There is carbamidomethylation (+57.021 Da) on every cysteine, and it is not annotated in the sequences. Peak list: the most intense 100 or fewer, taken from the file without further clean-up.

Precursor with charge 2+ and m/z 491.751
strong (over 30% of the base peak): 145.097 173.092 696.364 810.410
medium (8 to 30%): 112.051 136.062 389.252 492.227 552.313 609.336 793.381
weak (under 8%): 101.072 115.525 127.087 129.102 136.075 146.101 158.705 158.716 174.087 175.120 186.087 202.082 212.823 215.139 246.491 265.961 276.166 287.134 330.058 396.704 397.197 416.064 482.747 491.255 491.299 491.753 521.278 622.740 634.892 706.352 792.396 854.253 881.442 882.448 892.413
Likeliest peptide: TANSGYLTR
P(correct): 99%
PTMs: none | Chemical formula: C41H67N13O15 | Monoisotopic mass: 981.4880 Da | Share of listed intensity explained: 81% | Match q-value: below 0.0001 | Species: Escherichia coli | Neutral mass: 981.487 Da
Fragment ions: 136.075 [Y immonium]; 145.097 [a2]; 146.101 [a2 13C]; 173.092 [b2]; 174.087 [int NS-CO]; 175.120 [y1]; 186.087 [int AN]; 202.082 [int NS]; 215.139 [int LT]; 276.166 [y2]; 287.134 [b3]; 389.252 [y3]; 396.704 [y7-H2O 2+]; 397.197 [y7-NH3 2+]; 482.747 [precursor-H2O 2+]; 491.753 [precursor 2+]; 552.313 [y4]; 609.336 [y5]; 696.364 [y6]; 792.396 [y7-H2O]; 793.381 [y7-NH3]; 810.410 [y7]; 881.442 [y8]; 882.448 [y8 13C]

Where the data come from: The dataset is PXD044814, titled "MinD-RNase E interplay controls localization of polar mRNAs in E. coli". Species: Escherichia coli. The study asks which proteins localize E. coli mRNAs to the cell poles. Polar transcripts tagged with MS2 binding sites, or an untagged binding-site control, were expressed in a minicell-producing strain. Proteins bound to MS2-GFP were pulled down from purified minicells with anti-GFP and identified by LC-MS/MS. The sample: strain: chi1488 (minicell-producing); material: minicells (cell poles); extract: anti-GFP pull-down of MS2-GFP-bound RNA, on-bead tryptic digest. The protein sample was treated with trypsin for digestion. The experiment used Q Exactive Plus as its mass spectrometer. The software merged each recognised isotope cluster into one peak at charge 1.